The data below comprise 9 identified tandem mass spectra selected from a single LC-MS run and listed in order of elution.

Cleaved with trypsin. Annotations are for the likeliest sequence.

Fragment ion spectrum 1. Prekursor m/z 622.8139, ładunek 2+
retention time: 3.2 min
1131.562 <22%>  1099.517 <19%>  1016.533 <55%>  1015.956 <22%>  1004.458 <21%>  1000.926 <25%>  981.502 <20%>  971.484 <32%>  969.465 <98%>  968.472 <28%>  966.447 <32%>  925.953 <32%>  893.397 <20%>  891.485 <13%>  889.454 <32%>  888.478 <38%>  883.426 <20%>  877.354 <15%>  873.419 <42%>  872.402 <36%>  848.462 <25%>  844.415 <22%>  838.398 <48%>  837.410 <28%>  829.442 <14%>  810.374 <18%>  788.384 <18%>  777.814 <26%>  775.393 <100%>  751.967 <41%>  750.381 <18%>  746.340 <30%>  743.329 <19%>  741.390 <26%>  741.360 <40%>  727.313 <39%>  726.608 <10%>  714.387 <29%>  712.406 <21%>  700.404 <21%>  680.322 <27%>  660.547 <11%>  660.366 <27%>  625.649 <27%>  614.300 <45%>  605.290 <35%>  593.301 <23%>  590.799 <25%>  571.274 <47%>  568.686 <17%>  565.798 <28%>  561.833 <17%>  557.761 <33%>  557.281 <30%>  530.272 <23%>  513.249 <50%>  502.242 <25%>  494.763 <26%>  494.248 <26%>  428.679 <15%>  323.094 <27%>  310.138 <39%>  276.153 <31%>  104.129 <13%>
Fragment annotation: y2 +EK 276.15, y5 +RID 660.37, y6 +D 775.39, y7 +I 888.48, y8 +Q 1016.53, y9(2+) +N 565.80, b6 741.36, b8 +ID 969.47, y9-NH3(2+) 557.28, b7-NH3 837.41, p-NH3(2+) 614.30
What it could be:
* NNQIDRIDEK (0.99)
Matched intensity: 28% | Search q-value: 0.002

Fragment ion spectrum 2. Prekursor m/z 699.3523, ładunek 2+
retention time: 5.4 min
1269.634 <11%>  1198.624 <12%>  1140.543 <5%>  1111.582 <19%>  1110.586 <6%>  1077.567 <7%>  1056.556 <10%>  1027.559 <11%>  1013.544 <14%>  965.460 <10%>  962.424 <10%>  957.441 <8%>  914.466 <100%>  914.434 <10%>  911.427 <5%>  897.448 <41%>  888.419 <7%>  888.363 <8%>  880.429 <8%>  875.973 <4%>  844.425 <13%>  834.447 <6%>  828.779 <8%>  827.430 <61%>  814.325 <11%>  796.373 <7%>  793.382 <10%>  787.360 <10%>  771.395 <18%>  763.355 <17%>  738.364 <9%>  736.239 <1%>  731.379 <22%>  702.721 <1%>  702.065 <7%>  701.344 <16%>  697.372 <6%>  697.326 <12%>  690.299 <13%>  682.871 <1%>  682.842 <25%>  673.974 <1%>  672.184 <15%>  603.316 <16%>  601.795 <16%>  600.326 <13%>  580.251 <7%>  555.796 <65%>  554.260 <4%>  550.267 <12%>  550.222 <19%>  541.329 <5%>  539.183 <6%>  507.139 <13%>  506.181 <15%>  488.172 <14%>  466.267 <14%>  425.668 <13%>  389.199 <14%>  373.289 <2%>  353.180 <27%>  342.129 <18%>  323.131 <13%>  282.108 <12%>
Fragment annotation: y7 827.43, y8 +S 914.47, y9 +V 1013.54, y10 +P 1110.59, y10(2+) 555.80, b8 796.37, y8-NH3 897.45
What it could be:
* AESPVSPQNINNK (0.90)
Matched intensity: 32% | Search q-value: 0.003

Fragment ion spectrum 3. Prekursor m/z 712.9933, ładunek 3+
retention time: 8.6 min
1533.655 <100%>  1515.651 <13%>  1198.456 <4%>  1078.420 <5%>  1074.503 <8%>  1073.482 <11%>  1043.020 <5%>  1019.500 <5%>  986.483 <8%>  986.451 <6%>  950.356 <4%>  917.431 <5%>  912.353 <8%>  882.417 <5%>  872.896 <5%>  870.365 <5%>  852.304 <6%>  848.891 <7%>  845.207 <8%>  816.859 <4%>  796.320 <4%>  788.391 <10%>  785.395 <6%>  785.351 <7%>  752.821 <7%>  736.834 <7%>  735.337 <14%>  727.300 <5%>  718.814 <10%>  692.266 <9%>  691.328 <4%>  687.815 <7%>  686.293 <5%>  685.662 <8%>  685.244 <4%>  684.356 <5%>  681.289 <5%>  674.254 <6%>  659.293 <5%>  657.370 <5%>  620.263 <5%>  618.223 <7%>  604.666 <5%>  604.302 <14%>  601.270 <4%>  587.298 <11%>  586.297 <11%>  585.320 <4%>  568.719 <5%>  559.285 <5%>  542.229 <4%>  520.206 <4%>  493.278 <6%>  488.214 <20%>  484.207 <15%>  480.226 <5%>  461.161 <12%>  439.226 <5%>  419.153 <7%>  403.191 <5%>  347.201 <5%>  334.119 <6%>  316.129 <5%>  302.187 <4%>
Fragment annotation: y5 585.32, y7 +EA 785.40, y10 +GSG 986.48, y11 +S 1073.48, y14(2+) +SM[+15.9949]E 718.81, y15 +P 1533.66, y16(2+) +V 816.86, b6 604.30, b8 +PS 788.39, y15-H2O 1515.65, b5-NH3 488.21, b6-H2O 586.30, b9-H2O 917.43
What it could be:
* QTFAGVPSM[+15.9949]ESGSGEAFHPGK (0.90)
Matched intensity: 41% | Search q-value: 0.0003

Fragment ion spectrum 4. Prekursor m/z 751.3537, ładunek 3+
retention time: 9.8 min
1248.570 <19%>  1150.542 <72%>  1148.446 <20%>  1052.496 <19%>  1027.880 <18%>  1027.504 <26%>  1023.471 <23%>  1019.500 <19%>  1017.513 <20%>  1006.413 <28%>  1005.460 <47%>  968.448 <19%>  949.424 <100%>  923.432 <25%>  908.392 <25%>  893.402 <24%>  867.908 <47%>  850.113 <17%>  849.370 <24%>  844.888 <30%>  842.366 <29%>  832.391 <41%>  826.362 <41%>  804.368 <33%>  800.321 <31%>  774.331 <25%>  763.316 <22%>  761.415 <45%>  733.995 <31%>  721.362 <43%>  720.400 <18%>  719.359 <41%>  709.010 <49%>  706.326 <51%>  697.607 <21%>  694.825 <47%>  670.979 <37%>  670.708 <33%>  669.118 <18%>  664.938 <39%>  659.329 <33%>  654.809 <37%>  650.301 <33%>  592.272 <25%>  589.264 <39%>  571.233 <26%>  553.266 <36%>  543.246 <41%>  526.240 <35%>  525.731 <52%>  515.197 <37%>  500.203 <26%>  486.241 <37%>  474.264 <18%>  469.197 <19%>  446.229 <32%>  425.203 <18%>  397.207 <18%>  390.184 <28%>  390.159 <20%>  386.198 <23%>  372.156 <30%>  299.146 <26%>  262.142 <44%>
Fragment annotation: y4 486.24, y6 +GY 706.33, y8 +GW 949.42, y9(2+) +T 525.73, y15(2+) 832.39, y16(2+) +A 867.91, y18(2+) +M[+15.9949]Q 1005.46, b5 589.26, b7 +GQ 774.33, y17-NH3(2+) 923.43, b3-H2O 372.16
What it could be:
* ELM[+15.9949]QAGQETVVTGWGYHSSR (0.90)
Matched intensity: 24% | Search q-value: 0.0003

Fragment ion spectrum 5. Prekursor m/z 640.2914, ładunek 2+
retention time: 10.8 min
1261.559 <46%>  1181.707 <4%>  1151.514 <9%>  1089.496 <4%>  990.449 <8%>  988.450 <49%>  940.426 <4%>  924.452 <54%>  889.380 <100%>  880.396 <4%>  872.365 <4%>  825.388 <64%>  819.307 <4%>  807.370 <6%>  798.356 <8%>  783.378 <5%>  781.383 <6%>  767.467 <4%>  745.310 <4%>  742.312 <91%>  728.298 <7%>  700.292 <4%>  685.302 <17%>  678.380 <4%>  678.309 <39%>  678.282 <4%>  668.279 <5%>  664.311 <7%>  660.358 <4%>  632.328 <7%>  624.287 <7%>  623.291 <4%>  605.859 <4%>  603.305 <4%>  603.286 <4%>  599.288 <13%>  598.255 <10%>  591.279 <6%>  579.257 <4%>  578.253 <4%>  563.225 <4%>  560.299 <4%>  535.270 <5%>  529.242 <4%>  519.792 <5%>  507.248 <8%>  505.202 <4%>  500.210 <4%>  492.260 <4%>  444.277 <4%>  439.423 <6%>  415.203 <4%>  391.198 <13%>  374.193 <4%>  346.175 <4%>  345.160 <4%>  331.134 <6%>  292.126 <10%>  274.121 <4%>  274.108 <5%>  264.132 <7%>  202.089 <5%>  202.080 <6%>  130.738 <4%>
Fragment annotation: y4 598.26, y5 +S 685.30, y6 +G 742.31, y7 +F 889.38, y8 +V 988.45, y9 +Y 1151.51, b2 +QY 292.13, b3 +V 391.20, y5-NH3 668.28, y7-CH4SO 825.39, y7-NH3 872.37, y8-CH4SO 924.45, b2-H2O 274.12, b5-NH3 578.25, b6-H2O 664.31, a2 264.13
What it could be:
* QYVFGSFM[+15.9949]ER (0.99)
Matched intensity: 58% | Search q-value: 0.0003

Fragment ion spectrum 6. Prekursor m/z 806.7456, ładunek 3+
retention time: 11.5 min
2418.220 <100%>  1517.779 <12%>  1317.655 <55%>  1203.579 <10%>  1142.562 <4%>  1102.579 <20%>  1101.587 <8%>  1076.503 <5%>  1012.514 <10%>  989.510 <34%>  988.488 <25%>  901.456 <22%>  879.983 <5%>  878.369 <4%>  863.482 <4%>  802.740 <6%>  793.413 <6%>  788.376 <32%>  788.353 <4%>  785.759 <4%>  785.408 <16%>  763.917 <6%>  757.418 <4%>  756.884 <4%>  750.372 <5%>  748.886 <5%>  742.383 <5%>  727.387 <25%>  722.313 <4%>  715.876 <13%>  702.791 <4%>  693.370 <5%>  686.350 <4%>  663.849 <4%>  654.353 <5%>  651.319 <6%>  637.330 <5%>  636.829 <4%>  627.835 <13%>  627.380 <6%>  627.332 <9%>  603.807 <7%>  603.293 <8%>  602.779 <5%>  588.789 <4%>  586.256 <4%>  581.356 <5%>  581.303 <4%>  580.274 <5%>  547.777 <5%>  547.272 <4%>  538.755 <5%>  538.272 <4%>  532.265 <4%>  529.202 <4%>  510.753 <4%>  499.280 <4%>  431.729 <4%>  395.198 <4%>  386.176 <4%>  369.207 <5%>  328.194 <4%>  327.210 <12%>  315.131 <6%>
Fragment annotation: y3 +GHR 369.21, y4 +Y 532.27, y6 +QQ 788.38, y7 +I 901.46, y8 +S 988.49, y9 +I 1101.59, b3 +GLR 327.21, b7 727.39, b10 +YEG 1076.50, b10(2+) 538.76, b11(2+) +Q 602.78, b12 +L 1317.66, b13(2+) +I 715.88, b14 +S 1517.78, y6-NH3(2+) 386.18, b10-CH4SO 1012.51, b14-H2O(2+) 750.37, p-CH4SO(3+) 785.41, p 2418.22
What it could be:
* GLRPGVM[+15.9949]YEGQLISIQQYGHR (0.90)
Matched intensity: 57% | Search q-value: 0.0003

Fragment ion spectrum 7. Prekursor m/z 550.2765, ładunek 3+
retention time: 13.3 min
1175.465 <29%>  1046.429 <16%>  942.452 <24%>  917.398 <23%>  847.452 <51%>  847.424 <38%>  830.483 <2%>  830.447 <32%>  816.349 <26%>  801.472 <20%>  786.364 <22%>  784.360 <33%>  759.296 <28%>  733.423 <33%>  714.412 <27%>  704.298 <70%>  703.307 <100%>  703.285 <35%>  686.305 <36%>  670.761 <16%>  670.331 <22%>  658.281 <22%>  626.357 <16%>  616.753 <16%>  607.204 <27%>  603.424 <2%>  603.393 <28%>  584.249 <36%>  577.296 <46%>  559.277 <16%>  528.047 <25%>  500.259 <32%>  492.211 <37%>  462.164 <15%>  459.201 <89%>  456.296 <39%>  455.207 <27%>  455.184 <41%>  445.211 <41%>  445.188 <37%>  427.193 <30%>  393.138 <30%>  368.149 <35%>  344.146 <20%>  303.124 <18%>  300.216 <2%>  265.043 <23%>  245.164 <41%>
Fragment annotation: y5 603.39, y7 +DE 847.45, b3 +TEH 368.15, b4 +S 455.18, b6 +FT 703.31, b8 +VD 917.40, b8(2+) 459.20, b9 +E 1046.43, y6-H2O 714.41, b5-H2O 584.25, b7-H2O 784.36, a4 427.19, internal VDE 344.15, internal TVDE 445.19
What it could be:
* TEHSFTVDEFVLPK (0.90)
Matched intensity: 38% | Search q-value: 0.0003

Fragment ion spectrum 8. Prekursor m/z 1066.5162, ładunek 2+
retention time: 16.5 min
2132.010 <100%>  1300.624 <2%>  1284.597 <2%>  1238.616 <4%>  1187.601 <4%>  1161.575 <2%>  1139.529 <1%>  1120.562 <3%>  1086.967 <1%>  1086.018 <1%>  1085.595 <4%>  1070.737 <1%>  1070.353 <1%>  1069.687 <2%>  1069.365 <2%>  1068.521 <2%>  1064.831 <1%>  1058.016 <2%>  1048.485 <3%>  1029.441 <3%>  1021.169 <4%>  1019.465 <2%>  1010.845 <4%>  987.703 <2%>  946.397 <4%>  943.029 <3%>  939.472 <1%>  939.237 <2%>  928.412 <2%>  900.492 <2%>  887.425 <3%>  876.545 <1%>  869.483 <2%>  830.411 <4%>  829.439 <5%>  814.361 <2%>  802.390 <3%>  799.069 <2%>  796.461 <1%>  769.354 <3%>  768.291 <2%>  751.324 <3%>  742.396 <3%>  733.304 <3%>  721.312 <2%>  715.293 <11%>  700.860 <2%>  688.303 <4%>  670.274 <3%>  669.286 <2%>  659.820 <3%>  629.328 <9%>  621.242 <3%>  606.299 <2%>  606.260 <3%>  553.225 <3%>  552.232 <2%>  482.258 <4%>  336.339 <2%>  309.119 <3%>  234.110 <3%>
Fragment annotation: y4 482.26, y5 +F 629.33, y7 +SL 829.44, y8 +A 900.49, b6 733.30, b8 +VN 946.40, y10-NH3 1068.52, y15-H2O(2+) 830.41, b5-H2O 552.23, b6-H2O 715.29, b7-H2O 814.36, b8-H2O 928.41, b9-H2O 1029.44, p-NH3(2+) 1058.02, p 2132.01
What it could be:
* EPLDDYVNTQGASLFSFTK (0.90)
Matched intensity: 58% | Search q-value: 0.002

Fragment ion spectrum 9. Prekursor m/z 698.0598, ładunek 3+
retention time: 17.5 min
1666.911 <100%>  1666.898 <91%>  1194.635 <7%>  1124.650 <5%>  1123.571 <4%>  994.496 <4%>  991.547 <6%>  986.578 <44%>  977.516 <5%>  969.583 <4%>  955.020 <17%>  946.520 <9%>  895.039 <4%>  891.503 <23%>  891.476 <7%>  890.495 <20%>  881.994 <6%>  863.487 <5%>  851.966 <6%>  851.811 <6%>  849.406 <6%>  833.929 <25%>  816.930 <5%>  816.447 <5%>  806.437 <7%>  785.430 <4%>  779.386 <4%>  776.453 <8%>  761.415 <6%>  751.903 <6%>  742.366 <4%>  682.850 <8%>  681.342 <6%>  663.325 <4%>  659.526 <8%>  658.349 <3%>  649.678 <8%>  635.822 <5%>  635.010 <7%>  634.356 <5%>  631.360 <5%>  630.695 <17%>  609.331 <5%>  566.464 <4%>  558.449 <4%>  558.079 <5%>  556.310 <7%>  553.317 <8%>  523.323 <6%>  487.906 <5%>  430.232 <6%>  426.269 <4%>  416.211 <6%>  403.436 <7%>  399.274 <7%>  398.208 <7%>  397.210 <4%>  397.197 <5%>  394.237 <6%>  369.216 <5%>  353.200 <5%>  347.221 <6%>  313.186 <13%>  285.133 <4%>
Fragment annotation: y3 +SLK 347.22, y7 776.45, y9 +PL 986.58, y14(2+) 785.43, y15 +P 1666.91, y16(2+) +L 890.50, b3 +LAQ 313.19, b4 +L 426.27, b5 +P 523.32, y10-H2O(2+) 553.32, y16-NH3(2+) 881.99, b6-H2O 634.36, internal SLQS 416.21
What it could be:
* LAQLPEGLFHPLTSLQSLK (0.90)
Matched intensity: 35% | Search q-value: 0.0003